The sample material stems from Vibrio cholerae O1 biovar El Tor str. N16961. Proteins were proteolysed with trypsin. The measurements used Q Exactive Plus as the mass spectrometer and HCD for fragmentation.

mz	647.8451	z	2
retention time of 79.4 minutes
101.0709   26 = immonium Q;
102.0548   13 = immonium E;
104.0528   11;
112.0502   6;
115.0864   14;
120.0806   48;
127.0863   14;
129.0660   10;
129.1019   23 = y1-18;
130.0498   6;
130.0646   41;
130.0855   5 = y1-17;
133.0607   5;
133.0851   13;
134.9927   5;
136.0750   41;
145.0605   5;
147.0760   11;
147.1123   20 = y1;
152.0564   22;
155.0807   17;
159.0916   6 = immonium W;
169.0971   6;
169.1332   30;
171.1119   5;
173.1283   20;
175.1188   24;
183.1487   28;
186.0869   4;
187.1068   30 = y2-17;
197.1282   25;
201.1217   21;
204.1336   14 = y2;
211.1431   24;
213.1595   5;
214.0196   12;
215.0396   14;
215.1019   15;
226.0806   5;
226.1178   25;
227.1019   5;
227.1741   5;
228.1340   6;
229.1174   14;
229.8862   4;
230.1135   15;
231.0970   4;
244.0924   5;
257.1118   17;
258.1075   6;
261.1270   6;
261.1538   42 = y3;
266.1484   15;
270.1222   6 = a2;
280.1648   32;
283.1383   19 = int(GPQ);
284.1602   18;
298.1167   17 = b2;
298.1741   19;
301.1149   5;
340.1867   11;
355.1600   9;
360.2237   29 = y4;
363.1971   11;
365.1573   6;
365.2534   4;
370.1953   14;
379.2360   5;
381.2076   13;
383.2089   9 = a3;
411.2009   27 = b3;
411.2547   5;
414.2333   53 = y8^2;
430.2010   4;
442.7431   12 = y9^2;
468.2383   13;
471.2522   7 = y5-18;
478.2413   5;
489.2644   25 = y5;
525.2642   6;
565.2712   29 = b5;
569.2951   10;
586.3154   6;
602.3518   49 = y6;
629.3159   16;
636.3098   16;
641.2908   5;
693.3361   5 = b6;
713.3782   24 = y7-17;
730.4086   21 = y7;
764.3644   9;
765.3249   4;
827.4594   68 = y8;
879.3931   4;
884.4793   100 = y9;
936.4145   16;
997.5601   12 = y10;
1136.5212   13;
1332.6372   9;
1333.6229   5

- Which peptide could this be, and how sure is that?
  (pyro)-QWLGPQLEVGGK
Match probability: 99%

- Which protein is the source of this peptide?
  Outer membrane protein beta-barrel domain-containing protein (VC_1154, Q9KSV2), residues 121 to 132.

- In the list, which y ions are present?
  y1, y2, y3, y4, y5, y6, y7, y8, y9 and y10.

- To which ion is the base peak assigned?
  m/z 884.4793 is identified as y9, representing the last 9 residues (GPQLEVGGK), charge 1+.

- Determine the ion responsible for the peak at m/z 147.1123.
  Assignment for m/z 147.1123: y1, i.e. the last residue (K), charge 1+.